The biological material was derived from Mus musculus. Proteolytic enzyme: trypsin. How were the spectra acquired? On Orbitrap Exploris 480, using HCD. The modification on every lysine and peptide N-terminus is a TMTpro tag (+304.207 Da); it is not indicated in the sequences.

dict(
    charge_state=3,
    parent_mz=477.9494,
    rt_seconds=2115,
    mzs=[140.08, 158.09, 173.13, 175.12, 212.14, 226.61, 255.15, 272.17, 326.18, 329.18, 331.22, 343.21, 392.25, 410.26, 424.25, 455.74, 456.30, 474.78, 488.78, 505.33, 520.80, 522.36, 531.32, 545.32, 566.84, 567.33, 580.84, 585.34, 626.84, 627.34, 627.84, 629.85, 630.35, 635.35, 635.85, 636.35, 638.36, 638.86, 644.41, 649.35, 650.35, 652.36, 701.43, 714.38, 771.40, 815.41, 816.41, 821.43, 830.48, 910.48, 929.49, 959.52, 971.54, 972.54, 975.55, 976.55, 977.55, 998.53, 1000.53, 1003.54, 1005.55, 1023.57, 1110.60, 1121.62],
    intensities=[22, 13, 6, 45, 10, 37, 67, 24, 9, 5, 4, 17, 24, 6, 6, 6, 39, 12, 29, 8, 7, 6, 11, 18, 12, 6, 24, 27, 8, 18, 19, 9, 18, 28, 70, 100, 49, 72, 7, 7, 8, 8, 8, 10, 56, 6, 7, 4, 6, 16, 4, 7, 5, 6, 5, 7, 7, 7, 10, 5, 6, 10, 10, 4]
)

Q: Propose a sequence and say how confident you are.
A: SLRGEELAPR (0.99)

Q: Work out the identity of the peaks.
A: 158.09 y(1)-NH3, 175.12 y(1), 255.15 y(2)-NH3, 272.17 y(2), 326.18 y(3)-NH3, 331.22 b(3)²⁺, 343.21 y(3), 392.25 b(1), 424.25 b(5)²⁺, 455.74 y(8)-NH3²⁺, 456.30 y(4), 488.78 b(6)²⁺, 505.33 b(2), 520.80 y(9)²⁺, 545.32 b(7)²⁺, 567.33 y(5)-H2O, 580.84 b(8)²⁺, 585.34 y(5), 644.41 b(3)-NH3, 701.43 b(4)-NH3, 714.38 y(6), 771.40 y(7), 830.48 b(5)-NH3, 910.48 y(8)-NH3, 959.52 b(6)-NH3, 976.55 b(6), 977.55 b(6) 13C, 1023.57 y(9)-NH3

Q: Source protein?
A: Leucine rich adaptor protein 1-like (Lurap1l, Q8K2P1), residues 27 to 36.

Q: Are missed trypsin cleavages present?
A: 1 found, after R3.

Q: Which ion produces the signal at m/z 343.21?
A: Peak m/z 343.21 -> y(3): the last 3 residues (APR), charge 1+.